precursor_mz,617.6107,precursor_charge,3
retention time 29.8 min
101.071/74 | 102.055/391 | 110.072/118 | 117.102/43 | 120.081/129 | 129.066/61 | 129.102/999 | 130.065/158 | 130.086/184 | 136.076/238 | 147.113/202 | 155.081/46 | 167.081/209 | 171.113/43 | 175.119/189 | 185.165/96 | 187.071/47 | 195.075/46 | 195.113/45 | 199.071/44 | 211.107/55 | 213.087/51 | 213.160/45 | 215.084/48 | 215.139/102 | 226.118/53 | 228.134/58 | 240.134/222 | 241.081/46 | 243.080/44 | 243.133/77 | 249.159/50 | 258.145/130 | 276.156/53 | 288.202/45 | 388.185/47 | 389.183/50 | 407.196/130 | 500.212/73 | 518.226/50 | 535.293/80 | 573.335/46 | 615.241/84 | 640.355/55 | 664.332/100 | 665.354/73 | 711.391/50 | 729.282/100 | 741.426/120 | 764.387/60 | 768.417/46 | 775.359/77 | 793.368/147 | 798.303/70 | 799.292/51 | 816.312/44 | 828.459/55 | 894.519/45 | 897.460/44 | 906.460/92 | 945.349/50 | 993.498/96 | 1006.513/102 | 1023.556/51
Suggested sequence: [-17.0265]-QMEKDNSELEEKMEK
Assignment confidence: very strong
Mods: cyclisation to pyroglutamate on the N-terminus
Monoisotopic mass: 1849.8074 Da
Precursor mass error: +1.6 ppm
Matched intensity: 52%
From protein: DNA repair protein RAD50 (RAD50, Q92878)
Residues: 281-295
Species: Homo sapiens
Peak annotations:
101.071 → imm(Q)
102.055 → imm(E)
129.102 → y(1)-H2O
130.086 → y(1)-NH3
147.113 → y(1)
215.084 → a(2)
243.080 → b(2)
258.145 → y(2)-H2O
276.156 → y(2)
388.185 → y(6)-H2O++
389.183 → y(3)-H2O
407.196 → y(3)
500.212 → b(4)
518.226 → int. EEKM
535.293 → y(4)
615.241 → b(5)
664.332 → y(5)
729.282 → b(6)
775.359 → y(6)-H2O
793.368 → y(6)
798.303 → b(7)-H2O
799.292 → b(7)-NH3
816.312 → b(7)
906.460 → y(7)
945.349 → b(8)

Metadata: Sample origin: Homo sapiens. Sample conditions: material: peripheral blood mononuclear cells; treatment: inflammatory stimulation; extract: nuclear proteins; method: Q Exactive LC-MS/MS. The proteins had been digested by trypsin. The data were collected using HCD fragmentation.